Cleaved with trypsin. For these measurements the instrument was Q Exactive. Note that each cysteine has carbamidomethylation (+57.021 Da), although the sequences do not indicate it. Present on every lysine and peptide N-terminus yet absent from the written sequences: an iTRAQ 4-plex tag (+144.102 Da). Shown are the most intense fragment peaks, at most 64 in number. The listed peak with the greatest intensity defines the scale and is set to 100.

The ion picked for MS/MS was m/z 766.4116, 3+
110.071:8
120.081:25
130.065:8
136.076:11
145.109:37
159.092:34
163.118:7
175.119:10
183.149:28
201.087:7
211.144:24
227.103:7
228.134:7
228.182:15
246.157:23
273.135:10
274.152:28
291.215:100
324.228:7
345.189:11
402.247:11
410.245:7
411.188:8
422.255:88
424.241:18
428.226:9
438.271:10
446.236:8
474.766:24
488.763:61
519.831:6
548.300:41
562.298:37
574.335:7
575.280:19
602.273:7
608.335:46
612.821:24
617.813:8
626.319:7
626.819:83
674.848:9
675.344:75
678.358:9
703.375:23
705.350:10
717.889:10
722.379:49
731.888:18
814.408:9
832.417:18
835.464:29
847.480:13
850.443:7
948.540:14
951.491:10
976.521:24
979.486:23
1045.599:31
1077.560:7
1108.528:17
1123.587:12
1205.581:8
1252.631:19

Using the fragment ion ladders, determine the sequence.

The precursor, m/z 766.4116 with charge state 3+, has neutral mass 2296.213 Da.

y ions in order from the C-terminus, measured from water plus a proton (19.018):
y1 291.215: +272.197 = K(+144.10)
y2 422.255: +131.040 = M
y3 608.335: +186.080 = W
y4 722.379: +114.044 = N
y5 835.464: +113.085 = L/I
y6 948.540: +113.076 = L/I
y7 1045.599: +97.059 = P
Subtract the last y ion from the whole peptide (MH+): 1251.62 = a gap, not read here

b series read N-terminus first; origin at a proton (1.007):
b1 274.152: +273.145 = E with the terminal +144.10
b2 345.189: +71.037 = A
b3 446.236: +101.047 = T
b4 575.280: +129.044 = E
b5 847.480: +272.200 = K(+144.10)
b6 976.521: +129.041 = E
b7 1123.587: +147.066 = F
b8 1252.631: +129.044 = E

EATEKEFEPLLNWMK, calculated mass 2296.214 Da, is the peptide that was matched. The ladders do not distinguish L from I.

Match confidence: confident
Annotation:
ion	m/z
y1 +K	291.215
y2 +M	422.255
y3 +W	608.335
y4 +N	722.379
y5 +L	835.464
y6 +L	948.540
y7 +P	1045.599
b1 +E	274.152
b2 +A	345.189
b3 +T	446.236
b4 +E	575.280
b5 +K	847.480
b5^2	424.241
b6 +E	976.521
b6^2	488.763
b7 +F	1123.587
b7^2	562.298
b8 +E	1252.631
b8^2	626.819
b9^2 +P	675.344
b10^2 +L	731.888
y4-17	705.350
b3-18	428.226
b8-18^2	617.813
a1	246.157
int(PL-28)	183.149
int(PL)	211.144
int(EP)	227.103
int(LN)	228.134
int(PLL)	324.228
int(EK)	402.247
int(PLLN)	438.271
int(ATEK)	574.335
int(EKEF)	678.358
imm(F)	120.081
imm(W)	159.092
whole tag	145.109